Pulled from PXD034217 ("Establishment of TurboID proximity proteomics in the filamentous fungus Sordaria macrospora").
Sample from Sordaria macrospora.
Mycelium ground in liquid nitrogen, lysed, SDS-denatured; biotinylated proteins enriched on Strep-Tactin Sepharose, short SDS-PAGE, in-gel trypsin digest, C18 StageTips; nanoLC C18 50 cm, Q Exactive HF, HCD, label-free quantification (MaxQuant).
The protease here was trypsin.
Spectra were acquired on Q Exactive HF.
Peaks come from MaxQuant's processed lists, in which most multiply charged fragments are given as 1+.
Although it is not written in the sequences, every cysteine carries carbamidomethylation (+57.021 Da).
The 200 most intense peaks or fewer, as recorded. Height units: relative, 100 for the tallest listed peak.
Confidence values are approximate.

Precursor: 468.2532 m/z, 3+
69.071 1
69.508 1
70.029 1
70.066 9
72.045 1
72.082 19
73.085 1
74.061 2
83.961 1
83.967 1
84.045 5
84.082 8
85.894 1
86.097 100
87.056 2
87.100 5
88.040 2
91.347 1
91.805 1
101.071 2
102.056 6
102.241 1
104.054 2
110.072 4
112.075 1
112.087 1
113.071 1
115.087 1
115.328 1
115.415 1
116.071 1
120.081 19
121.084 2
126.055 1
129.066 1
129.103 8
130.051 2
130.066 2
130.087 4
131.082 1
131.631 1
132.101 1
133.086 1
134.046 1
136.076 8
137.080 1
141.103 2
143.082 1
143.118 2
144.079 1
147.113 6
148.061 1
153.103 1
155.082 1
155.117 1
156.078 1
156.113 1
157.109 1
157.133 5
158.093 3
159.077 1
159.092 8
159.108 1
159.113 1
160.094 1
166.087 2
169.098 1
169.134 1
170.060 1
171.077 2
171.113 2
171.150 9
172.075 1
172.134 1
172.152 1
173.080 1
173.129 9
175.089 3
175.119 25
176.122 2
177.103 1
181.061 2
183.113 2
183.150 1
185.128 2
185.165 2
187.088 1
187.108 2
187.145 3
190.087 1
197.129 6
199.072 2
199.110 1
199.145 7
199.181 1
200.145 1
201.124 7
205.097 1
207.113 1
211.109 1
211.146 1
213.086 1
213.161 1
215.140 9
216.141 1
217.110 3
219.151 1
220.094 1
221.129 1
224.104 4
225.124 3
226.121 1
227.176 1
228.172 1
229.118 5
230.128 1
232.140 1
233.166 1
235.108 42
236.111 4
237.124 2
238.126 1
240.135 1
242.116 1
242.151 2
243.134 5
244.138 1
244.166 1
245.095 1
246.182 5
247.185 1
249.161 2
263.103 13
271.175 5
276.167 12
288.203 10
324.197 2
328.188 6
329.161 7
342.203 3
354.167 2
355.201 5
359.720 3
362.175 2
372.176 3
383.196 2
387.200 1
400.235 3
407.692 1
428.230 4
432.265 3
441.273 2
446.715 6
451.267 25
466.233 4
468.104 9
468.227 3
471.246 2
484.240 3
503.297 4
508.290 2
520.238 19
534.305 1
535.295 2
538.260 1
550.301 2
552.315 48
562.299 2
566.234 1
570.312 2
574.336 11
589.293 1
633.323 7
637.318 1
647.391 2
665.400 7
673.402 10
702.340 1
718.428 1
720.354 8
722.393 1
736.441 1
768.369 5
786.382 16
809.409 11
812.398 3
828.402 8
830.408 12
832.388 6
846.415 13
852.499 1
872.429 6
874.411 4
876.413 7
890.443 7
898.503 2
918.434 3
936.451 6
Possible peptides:
1. VVELEISLDETR: confident
Modifications: none | Formula: C60H103N15O23 | Matched intensity: 31% | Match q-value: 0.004 | Organism: Sordaria macrospora | Neutral mass: 1401.738 Da
Labelled peaks: 175.12 = y1, 276.17 = y2, 520.24 = y4, 633.32 = y5, 720.35 = y6, 199.15 = b2, 328.19 = b3, 441.27 = b4, 570.31 = b5, 157.11 = y1-H2O, 158.09 = y1-NH3, 387.20 = y3-H2O, 702.34 = y6-H2O, 171.15 = a2, 342.20 = VEL internal, 354.17 = ELE-H2O internal, 372.18 = ELE internal, 471.25 = VELE internal, 72.08 = imm. V, 74.06 = imm. T, 84.05 = imm. E-H2O, 86.10 = imm. L/I, 88.04 = imm. D, 102.06 = imm. E, 112.09 = imm. R-NH3, 73.09 = imm. V isotope, 87.10 = imm. L/I isotope, 172.15 = a2 isotope, 176.12 = y1 isotope